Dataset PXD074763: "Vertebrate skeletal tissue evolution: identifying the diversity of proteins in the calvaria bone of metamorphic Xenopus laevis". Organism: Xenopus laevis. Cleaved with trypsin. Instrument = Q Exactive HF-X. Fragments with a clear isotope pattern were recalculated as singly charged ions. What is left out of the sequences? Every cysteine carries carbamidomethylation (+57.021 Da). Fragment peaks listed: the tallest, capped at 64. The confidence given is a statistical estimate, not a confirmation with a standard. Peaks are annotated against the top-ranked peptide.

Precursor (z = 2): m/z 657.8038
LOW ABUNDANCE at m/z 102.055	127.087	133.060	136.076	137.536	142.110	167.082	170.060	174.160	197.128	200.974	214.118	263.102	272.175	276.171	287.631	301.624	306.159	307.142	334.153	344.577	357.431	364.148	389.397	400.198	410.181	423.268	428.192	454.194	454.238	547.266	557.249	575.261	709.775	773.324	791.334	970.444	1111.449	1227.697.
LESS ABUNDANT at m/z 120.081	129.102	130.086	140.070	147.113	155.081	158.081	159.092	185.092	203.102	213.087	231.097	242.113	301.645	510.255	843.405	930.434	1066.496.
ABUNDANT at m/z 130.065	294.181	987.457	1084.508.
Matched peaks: a1 102.06, immonium F 120.08, internal PG-CO 127.09, y1-H2O 129.10, y1-NH3 130.09, y1 147.11, internal PG 155.08, immonium W 159.09, a2 203.10, b2-H2O 213.09, b2 231.10, internal PGS 242.11, y2-H2O 276.17, y2 294.18, internal WF-CO 306.16, internal WF 334.15, internal FSE 364.15, internal PGSW 428.19, b5-H2O 454.19, y4 510.26, internal PGSWF 575.26, y6 843.41, y7 930.43, y8 987.46, y9-H2O 1066.50, y9 1084.51
Candidate: ETPGSWFSEFK, almost certain, 99%
PTMs: none
Chemical formula: C62H83N13O19
Error: +0.2 ppm
Explained intensity: 72%
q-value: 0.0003
Order not fixed by the main ion series: E1-T2, W6-F7, S8-E9